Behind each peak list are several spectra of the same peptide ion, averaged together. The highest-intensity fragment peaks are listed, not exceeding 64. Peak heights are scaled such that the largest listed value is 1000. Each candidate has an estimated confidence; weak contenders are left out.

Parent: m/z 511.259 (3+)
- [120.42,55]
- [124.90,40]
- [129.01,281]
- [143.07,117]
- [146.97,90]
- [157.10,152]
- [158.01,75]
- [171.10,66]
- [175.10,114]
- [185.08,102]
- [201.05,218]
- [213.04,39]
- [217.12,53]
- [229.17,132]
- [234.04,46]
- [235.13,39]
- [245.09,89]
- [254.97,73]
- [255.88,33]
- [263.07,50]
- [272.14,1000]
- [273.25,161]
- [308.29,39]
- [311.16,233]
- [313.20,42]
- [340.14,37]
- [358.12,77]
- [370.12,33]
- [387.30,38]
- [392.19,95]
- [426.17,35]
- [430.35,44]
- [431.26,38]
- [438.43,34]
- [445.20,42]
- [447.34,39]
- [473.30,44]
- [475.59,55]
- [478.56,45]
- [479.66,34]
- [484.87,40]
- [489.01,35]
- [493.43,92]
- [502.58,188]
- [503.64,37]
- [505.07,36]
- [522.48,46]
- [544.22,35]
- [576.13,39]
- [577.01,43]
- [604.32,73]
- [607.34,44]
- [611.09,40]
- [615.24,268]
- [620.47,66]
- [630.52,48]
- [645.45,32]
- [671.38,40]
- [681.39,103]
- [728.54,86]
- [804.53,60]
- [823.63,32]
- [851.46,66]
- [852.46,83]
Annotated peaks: y1 +R = 175.10, y2 +P = 272.14, y3 +D = 387.30, y5 +DI = 615.24, b2 +AI = 185.08, b4 +FD = 447.34, y3-NH3 = 370.12, a2 or y1-H2O = 157.10
Call: AIFDELDIDIDPR
Probability correct: 98%
PTMs: none
Bonds covered: 6 of 12
Species: Escherichia coli

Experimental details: Sample: Escherichia coli. The fragmentation method was HCD. MS2 resolution: low (0.5 m/z tolerance).